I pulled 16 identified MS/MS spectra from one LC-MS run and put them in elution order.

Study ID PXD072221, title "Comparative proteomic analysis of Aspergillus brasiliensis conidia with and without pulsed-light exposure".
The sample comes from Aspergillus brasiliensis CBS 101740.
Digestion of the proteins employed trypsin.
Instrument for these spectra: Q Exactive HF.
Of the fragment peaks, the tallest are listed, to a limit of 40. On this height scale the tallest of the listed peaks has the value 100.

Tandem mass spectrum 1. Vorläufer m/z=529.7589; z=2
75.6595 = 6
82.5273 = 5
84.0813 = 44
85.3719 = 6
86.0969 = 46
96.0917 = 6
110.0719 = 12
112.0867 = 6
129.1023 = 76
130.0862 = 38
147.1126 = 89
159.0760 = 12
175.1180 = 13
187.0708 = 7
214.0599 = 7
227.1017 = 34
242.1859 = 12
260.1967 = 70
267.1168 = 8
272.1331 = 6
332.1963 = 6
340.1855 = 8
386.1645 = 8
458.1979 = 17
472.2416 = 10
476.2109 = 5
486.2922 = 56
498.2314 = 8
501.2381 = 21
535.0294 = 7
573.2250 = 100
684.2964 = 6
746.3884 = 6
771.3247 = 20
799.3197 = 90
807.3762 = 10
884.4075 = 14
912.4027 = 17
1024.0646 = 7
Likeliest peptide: DADRDPELK (almost certain)
Order taken from the database: D3-R4, P6-E7
What each peak is: K-NH3 immonium (84.0813) | L/I immonium (86.0969) | R-NH3 immonium (112.0867) | y1-H2O (129.1023) | y1-NH3 (130.0862) | y1 (147.1126) | a2 (159.0760) | b2 (187.0708) | int(PE) (227.1017) | y2-H2O (242.1859) | y2 (260.1967) | int(DR) (272.1331) | int(PEL) (340.1855) | b4 (458.1979) | y8^2 (472.2416) | y4 (486.2922) | int(RDPE) (498.2314) | b5 (573.2250) | a7 (771.3247) | b7 (799.3197) | a8 (884.4075) | b8 (912.4027)

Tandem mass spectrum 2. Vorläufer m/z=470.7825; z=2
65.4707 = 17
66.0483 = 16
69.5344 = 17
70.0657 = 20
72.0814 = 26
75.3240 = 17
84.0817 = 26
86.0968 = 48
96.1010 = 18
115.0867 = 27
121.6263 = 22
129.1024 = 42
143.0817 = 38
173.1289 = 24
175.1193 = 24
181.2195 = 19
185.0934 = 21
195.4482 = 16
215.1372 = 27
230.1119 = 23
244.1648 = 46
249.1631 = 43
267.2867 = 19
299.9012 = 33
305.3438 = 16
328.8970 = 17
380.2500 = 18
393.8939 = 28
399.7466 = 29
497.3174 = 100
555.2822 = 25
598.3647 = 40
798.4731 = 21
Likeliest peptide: AASLTPPKR (almost certain)
Order taken from the database: P6-K8
What each peak is: P immonium (70.0657) | K-NH3 immonium (84.0817) | L/I immonium (86.0968) | a2 (115.0867) | b2 (143.0817) | y1 (175.1193) | int(LT) (215.1372) | b3 (230.1119) | y4^2 (249.1631) | y7^2 (399.7466) | y4 (497.3174) | y5 (598.3647) | y7 (798.4731)

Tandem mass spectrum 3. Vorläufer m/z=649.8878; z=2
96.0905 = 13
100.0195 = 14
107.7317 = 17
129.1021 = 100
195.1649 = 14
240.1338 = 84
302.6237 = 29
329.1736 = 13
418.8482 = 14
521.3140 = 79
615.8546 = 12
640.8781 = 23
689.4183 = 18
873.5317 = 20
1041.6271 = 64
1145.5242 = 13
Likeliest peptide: EKPAALKLETAK (highly likely)
Order taken from the database: E1-K2, P3-A4, A5-L6, K7-K12
What each peak is: y1-H2O (129.1021) | b2-H2O (240.1338) | y10^2 (521.3140) | parent-H2O^2 (640.8781) | y6 (689.4183) | y8 (873.5317) | y10 (1041.6271)

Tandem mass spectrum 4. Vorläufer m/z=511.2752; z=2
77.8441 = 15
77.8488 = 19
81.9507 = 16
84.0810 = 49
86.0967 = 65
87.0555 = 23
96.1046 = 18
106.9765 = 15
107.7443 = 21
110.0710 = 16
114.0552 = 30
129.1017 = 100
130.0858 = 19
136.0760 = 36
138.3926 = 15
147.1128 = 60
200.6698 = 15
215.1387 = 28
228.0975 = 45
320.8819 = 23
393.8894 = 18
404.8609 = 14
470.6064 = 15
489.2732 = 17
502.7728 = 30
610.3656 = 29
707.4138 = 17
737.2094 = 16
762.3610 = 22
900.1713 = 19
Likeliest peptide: [+42.0106]-ANSPHGGVLK (almost certain)
Order taken from the database: H5-V8
What each peak is: K-NH3 immonium (84.0810) | L/I immonium (86.0967) | N immonium (87.0555) | H immonium (110.0710) | b1 (114.0552) | y1-H2O (129.1017) | y1-NH3 (130.0858) | y1 (147.1128) | b2 (228.0975) | y6 (610.3656) | y7 (707.4138) | b8 (762.3610)

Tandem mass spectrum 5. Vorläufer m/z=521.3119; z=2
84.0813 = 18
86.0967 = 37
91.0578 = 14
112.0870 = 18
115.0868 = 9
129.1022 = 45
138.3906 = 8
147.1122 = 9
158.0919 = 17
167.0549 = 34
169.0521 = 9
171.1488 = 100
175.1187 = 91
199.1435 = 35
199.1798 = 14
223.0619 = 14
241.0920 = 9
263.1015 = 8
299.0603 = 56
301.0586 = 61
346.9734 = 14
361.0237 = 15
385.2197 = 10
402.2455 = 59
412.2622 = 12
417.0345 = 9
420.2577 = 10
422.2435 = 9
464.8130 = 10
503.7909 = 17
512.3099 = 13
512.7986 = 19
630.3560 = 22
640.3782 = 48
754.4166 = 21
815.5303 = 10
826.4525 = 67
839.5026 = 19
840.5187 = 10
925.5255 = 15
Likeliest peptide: VVGRLDNLR (almost certain)
Order taken from the database: G3-R4, L5-D6
What each peak is: L/I immonium (86.0967) | R-NH3 immonium (112.0870) | y1-NH3 (158.0919) | a2 (171.1488) | y1 (175.1187) | b2 (199.1435) | y3-NH3 (385.2197) | y3 (402.2455) | b4 (412.2622) | y7^2 (422.2435) | parent-H2O^2 (512.3099) | parent-NH3^2 (512.7986) | y5 (630.3560) | b6 (640.3782) | b7 (754.4166) | y7-NH3 (826.4525) | y8-NH3 (925.5255)

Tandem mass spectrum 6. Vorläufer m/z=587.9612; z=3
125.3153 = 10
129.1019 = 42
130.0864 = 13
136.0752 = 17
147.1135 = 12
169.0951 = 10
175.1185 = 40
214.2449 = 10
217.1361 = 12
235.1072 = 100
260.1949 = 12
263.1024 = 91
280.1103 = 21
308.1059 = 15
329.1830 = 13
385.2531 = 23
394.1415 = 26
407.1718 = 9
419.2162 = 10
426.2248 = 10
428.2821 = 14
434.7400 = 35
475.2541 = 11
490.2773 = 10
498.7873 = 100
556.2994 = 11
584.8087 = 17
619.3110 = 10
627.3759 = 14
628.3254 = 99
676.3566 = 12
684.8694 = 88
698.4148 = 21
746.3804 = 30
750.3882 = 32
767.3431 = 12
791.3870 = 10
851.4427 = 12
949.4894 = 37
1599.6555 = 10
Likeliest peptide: DFMLSGDKPPNAASRR (almost certain)
Order taken from the database: D1-F2, P9-R15
What each peak is: y1 (175.1185) | a2 (235.1072) | b2 (263.1024) | b3 (394.1415) | y8-NH3^2 (426.2248) | y8^2 (434.7400) | y9-NH3^2 (490.2773) | y9^2 (498.7873) | y10^2 (556.2994) | y11^2 (584.8087) | y12^2 (628.3254) | y13-NH3^2 (676.3566) | y13^2 (684.8694) | y14^2 (750.3882) | y8-NH3 (851.4427)

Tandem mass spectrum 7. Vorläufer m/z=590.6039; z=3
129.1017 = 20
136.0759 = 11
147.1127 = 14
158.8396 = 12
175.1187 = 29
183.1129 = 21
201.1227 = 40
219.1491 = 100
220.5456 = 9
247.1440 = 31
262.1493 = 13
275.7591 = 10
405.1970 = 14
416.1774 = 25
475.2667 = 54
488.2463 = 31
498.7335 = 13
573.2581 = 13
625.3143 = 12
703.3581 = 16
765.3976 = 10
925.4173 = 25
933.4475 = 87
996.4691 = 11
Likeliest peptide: EVGGNGPYAGGWHPESR (highly likely)
Order taken from the database: E1-Y8, G10-W12, P14-E15
What each peak is: Y immonium (136.0759) | y1 (175.1187) | a2 (201.1227) | y2 (262.1493) | y4 (488.2463) | y9^2 (498.7335) | y5 (625.3143) | y8 (925.4173) | y9 (996.4691)

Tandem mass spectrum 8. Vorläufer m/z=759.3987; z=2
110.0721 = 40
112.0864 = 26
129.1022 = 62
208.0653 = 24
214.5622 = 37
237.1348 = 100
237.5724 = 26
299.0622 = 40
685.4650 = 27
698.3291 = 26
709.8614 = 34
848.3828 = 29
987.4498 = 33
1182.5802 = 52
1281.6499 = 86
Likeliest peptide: VHVGDGFQFLKDR (highly likely)
Order taken from the database: G4-F9, L10-R13
What each peak is: H immonium (110.0721) | R-NH3 immonium (112.0864) | b2 (237.1348) | y12^2 (709.8614) | b9 (987.4498) | y10 (1182.5802) | y11 (1281.6499)

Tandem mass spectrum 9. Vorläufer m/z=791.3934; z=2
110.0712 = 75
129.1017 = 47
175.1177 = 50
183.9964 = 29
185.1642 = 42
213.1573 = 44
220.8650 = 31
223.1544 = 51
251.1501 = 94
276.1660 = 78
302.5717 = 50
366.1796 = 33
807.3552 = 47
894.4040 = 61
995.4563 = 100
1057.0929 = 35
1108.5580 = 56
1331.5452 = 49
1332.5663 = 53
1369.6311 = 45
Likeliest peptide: LVTC[+57.0215]LTSESVTDTR (highly likely)
Order taken from the database: L1-V2, T3-C4, S7-D12
What each peak is: y1 (175.1177) | a2 (185.1642) | b2 (213.1573) | y2 (276.1660) | y8 (894.4040) | y9 (995.4563) | y10 (1108.5580) | y12 (1369.6311)

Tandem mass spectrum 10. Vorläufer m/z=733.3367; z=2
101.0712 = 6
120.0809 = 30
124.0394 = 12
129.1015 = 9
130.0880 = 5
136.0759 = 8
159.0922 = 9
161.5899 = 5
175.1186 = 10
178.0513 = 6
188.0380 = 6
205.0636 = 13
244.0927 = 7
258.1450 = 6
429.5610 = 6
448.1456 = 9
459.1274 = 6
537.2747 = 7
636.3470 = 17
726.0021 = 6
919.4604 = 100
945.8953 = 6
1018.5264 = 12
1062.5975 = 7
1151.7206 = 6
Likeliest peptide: GM[+15.9949]QDVPADVAFGSR (highly likely)
Order taken from the database: G1-M2, Q3-D4, P6-D8, A10-S13
What each peak is: Q immonium (101.0712) | F immonium (120.0809) | y1 (175.1186) | b2 (205.0636) | int(QD) (244.0927) | b4 (448.1456) | y5 (537.2747) | y6 (636.3470) | y9 (919.4604) | y10 (1018.5264)

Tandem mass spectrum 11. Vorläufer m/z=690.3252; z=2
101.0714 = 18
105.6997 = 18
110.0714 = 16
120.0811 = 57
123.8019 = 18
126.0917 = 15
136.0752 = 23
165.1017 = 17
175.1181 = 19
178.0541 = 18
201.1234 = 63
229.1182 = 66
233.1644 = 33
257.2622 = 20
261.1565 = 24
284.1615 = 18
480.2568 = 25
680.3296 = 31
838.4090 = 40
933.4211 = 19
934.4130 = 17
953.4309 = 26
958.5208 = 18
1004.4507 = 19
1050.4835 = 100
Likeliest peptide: DLTPDSAAEFSAR (almost certain)
Order taken from the database: D1-L2, S6-A7, A8-E9, F10-A12
What each peak is: F immonium (120.0811) | y1 (175.1181) | a2 (201.1234) | b2 (229.1182) | y4 (480.2568) | y6 (680.3296) | y8 (838.4090) | y9 (953.4309) | y10 (1050.4835)

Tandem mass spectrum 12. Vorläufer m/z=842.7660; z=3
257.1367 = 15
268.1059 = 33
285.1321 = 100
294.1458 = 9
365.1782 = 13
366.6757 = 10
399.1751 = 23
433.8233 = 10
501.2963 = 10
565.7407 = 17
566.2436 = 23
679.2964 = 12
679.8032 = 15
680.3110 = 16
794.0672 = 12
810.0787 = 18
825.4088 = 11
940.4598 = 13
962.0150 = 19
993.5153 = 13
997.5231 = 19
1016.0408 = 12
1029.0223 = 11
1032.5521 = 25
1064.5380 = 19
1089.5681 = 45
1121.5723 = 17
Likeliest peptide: FHNAAGQVQELPRDAVLDSLAM[+15.9949]K (highly likely)
Order taken from the database: F1-H2, G6-V8, Q9-L17, D18-L20, M22-K23
What each peak is: a2 (257.1367) | b2 (285.1321) | y2 (294.1458) | y3 (365.1782) | b3 (399.1751) | y5-CH4SO (501.2963) | y6 (680.3110) | b8 (825.4088) | y18^2 (993.5153) | y19^2 (1029.0223) | y20-CH4SO^2 (1032.5521) | y20^2 (1064.5380) | y21-CH4SO^2 (1089.5681) | y21^2 (1121.5723)

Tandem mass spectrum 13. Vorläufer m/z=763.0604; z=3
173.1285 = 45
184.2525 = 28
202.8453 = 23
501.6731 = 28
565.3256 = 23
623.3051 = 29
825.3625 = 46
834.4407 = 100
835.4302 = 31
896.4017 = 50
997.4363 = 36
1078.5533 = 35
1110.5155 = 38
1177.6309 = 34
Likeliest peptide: SIAVHPTQPFVLTASDDM[+15.9949]TIK (highly likely)
Order taken from the database: S1-Q8, P9-F10, S15-D16, D17-K21
What each peak is: a2 (173.1285) | y5 (623.3051) | y7 (825.3625) | b8 (834.4407) | y8 (896.4017) | y9 (997.4363) | b10 (1078.5533) | y10 (1110.5155) | b11 (1177.6309)

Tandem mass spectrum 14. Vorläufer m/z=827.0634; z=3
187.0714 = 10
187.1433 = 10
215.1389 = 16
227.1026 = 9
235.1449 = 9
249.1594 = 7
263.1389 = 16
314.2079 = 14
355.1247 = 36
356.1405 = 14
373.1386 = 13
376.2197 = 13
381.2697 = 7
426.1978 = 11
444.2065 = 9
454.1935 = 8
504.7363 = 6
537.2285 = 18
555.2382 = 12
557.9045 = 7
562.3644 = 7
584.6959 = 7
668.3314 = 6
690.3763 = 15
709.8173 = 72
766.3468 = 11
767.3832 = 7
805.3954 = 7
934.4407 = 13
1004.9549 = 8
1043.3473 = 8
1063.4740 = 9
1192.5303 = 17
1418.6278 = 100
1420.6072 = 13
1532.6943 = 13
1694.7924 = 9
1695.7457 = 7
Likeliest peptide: EGADVTIVYLPEEEEDAQDTKK (highly likely)
Order taken from the database: E1-G2, A3-D4, V5-V8, P11-E12, A17-K22
What each peak is: b2 (187.0714) | int(TI-CO) (187.1433) | int(TI) (215.1389) | int(PE) (227.1026) | int(VY-CO) (235.1449) | int(VY) (263.1389) | int(VTI) (314.2079) | b4-H2O (355.1247) | b4 (373.1386) | int(IVY) (376.2197) | b5-H2O (454.1935) | b6-H2O (555.2382) | b7-H2O (668.3314) | y6 (690.3763) | y12^2 (709.8173) | y13^2 (766.3468) | b8-H2O (767.3832) | y7 (805.3954) | y8 (934.4407) | y9 (1063.4740) | y10 (1192.5303) | y12 (1418.6278) | y14 (1694.7924)

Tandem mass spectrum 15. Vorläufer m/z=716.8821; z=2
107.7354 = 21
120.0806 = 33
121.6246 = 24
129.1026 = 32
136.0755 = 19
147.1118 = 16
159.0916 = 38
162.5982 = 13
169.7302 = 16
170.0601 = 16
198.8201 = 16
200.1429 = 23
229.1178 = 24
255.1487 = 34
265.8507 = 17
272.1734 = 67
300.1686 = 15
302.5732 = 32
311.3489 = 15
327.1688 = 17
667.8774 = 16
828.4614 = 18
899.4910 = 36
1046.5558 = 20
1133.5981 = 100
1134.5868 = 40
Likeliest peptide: WLSFANSELLPR (highly likely)
Order taken from the database: W1-L2, N6-L10, P11-R12
What each peak is: F immonium (120.0806) | W immonium (159.0916) | y2-NH3 (255.1487) | y2 (272.1734) | b2 (300.1686) | y7 (828.4614) | y8 (899.4910) | y9 (1046.5558) | y10 (1133.5981)

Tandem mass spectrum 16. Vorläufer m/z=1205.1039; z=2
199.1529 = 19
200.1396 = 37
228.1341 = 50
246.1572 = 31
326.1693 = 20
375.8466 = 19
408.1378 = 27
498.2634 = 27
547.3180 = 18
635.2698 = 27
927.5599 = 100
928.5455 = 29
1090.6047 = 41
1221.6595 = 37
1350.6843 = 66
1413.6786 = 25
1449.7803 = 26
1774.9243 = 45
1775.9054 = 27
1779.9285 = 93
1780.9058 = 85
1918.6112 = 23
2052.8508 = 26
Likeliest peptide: NLYDEPDLVEMYPGIIVEATK (highly likely)
Order taken from the database: N1-L2, Y3-E5, P6-L8, P13-I16, V17-K21
What each peak is: a2 (200.1396) | b2 (228.1341) | y5 (547.3180) | b5 (635.2698) | y9 (927.5599) | y10 (1090.6047) | y11 (1221.6595) | y12 (1350.6843) | y13 (1449.7803) | y16 (1774.9243)